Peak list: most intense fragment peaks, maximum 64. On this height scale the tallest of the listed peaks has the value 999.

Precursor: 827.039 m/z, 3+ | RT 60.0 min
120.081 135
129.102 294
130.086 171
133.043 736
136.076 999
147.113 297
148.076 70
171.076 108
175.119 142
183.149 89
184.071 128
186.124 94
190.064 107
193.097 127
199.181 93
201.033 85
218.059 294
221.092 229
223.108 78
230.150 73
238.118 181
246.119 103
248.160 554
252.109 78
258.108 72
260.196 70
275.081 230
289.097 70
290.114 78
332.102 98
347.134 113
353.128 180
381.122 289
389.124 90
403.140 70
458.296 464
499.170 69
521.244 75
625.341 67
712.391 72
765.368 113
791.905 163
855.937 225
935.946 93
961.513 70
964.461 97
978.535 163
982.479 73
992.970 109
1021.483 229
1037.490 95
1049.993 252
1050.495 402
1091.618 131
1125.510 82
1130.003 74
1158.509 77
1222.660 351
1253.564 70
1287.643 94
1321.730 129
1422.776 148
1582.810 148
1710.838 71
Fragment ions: 136.076 immonium Y, 133.043 immonium C(cam), 248.160 y2, 458.296 y4, 1050.495 y20 2+ isotope, 1222.660 y10, 147.113 y1, 129.102 y1-H2O, 218.059 internal GC(cam), 381.122 b3, 1049.993 y20 2+, 275.081 internal GC(cam)G, 1021.483 y19 2+, 221.092 b2, 855.937 y15 2+, 353.128 a3, 130.086 y1-NH3, 791.905 y13 2+, 978.535 y8, 1422.776 y12, 1582.810 y13, 1091.618 y9, 1321.730 y11, 193.097 a2, 992.970 y18 2+, 190.064 internal GC(cam)-CO, 332.102 internal GC(cam)GG, 964.461 y17 2+, 935.946 y16 2+, 1158.509 y22 2+, 521.244 internal SRYN, 1130.003 y21 2+, 230.150 y2-H2O, 961.513 y8-NH3, 289.097 internal C(cam)GA
Proposed peptides:
- YGC(cam)GGGGC(cam)GAC(cam)TVMISRYNPITK, very strong
Monoisotopic mass: 2478.0912 Da; Bonds covered: 17 of 22; Protein match: Aldehyde oxidase (AOX1, Q06278)

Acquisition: The sample was obtained from Homo sapiens. Recorded for this sample: clinical group: histologically normal; time: adult; material: gallbladder; extract: basic reversed-phase peptide fractionation; method: basic reversed-phase fractionation, LTQ Orbitrap Elite; fraction: 15. Proteins were subjected to digestion with trypsin. Method used for fragmentation: HCD.